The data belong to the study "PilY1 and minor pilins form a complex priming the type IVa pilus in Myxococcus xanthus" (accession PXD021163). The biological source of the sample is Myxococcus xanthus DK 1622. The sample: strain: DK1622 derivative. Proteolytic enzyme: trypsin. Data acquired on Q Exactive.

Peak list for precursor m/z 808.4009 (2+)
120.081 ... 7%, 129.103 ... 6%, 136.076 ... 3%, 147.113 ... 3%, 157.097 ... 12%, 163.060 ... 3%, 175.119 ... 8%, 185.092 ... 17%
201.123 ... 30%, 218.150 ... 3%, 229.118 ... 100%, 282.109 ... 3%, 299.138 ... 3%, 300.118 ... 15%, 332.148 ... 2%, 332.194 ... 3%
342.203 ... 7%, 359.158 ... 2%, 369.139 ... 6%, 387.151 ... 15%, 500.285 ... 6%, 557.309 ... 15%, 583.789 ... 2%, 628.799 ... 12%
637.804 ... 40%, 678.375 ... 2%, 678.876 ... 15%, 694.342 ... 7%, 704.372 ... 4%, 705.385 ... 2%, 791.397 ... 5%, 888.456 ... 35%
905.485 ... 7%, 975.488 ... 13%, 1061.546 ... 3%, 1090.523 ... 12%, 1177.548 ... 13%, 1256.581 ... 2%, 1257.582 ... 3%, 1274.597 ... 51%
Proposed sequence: VEIPSDSPSFGPANAK (confident, 99%)
Modifications: none | Calculated monoisotopic mass: 1614.7890 Da | Precursor mass error: -1.1 ppm | Matched intensity: 88% | From protein: DSBA-like thioredoxin domain protein (MXAN_3206, Q1D7G6) | Location: 162-177 | Species: Myxococcus xanthus | Observed mass: 1614.787 Da
Identified fragments:
120.081 ... 7% (imm F), 129.103 ... 6% (y1-H2O+), 136.076 ... 3% (unassigned), 147.113 ... 3% (y1+), 157.097 ... 12% (PS-CO internal), 163.060 ... 3% (unassigned), 175.119 ... 8% (unassigned), 185.092 ... 17% (PS internal)
201.123 ... 30% (a2+), 218.150 ... 3% (y2+), 229.118 ... 100% (b2+), 282.109 ... 3% (PSD-H2O internal), 299.138 ... 3% (unassigned), 300.118 ... 15% (PSD internal), 332.148 ... 2% (unassigned), 332.194 ... 3% (y3+)
342.203 ... 7% (b3+), 359.158 ... 2% (unassigned), 369.139 ... 6% (unassigned), 387.151 ... 15% (PSDS internal), 500.285 ... 6% (y5+), 557.309 ... 15% (y6+), 583.789 ... 2% (unassigned), 628.799 ... 12% (y13-H2O++)
637.804 ... 40% (y13++), 678.375 ... 2% (unassigned), 678.876 ... 15% (unassigned), 694.342 ... 7% (y14++), 704.372 ... 4% (y7+), 705.385 ... 2% (unassigned), 791.397 ... 5% (y8+), 888.456 ... 35% (y9+)
905.485 ... 7% (unassigned), 975.488 ... 13% (y10+), 1061.546 ... 3% (unassigned), 1090.523 ... 12% (y11+), 1177.548 ... 13% (y12+), 1256.581 ... 2% (y13-H2O+), 1257.582 ... 3% (y13-NH3+), 1274.597 ... 51% (y13+)